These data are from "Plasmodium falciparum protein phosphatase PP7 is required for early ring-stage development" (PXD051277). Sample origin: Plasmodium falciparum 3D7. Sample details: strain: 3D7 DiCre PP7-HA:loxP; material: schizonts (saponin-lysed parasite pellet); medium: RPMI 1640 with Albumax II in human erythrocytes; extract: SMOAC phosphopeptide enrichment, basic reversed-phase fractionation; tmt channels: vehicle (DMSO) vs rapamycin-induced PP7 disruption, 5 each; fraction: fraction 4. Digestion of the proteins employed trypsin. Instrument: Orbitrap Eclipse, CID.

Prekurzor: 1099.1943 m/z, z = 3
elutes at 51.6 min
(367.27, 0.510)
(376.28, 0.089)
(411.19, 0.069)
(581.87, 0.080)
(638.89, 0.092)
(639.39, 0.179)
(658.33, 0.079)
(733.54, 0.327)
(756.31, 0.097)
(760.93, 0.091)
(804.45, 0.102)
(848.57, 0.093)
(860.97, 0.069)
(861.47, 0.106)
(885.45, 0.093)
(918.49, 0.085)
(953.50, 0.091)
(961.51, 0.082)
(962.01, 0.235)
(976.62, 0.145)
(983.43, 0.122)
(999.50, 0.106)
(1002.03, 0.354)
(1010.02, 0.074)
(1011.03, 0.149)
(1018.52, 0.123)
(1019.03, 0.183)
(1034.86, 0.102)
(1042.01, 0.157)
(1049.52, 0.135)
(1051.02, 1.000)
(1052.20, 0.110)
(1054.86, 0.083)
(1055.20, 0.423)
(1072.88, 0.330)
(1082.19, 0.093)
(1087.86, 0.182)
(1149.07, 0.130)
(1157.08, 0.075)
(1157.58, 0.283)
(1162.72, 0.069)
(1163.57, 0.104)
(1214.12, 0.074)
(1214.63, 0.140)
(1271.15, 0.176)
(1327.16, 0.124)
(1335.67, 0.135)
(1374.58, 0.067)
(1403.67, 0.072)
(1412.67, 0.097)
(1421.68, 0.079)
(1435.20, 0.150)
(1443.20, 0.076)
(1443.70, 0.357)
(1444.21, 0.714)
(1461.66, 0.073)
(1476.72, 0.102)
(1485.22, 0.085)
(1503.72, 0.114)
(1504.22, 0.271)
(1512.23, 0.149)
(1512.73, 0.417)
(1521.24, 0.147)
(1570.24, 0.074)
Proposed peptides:
1. (+229.16)-T(+79.97)SEENINYNSNNSNENSVQDK(+229.16)K(+229.16): 65%
2. (+229.16)-TS(+79.97)EENINYNSNNSNENSVQDK(+229.16)K(+229.16): 30%
Localization is not certain.
Protein match: RNA-binding protein musashi, putative (PF3D7_0916700, Q8I2Y5)
Protein positions: 2-23
Neutral mass: 3294.561 Da
Peak annotations (best match): {"376.28": "y1", "733.54": "y2", "367.27": "y2 2+", "848.57": "y3", "976.62": "y4", "1162.72": "y6", "581.87": "y6 2+", "638.89": "y7 2+", "860.97": "y11 2+", "961.51": "y13 2+", "1018.52": "y14 2+", "1157.08": "y16 2+", "1443.20": "y21 2+", "411.19": "b1", "756.31": "b4", "983.43": "b6", "1374.58": "b9", "658.33": "b4-H3PO4", "885.45": "b6-H3PO4", "999.50": "b7-H3PO4", "861.47": "y11 2+ 13C", "1019.03": "y14 2+ 13C"}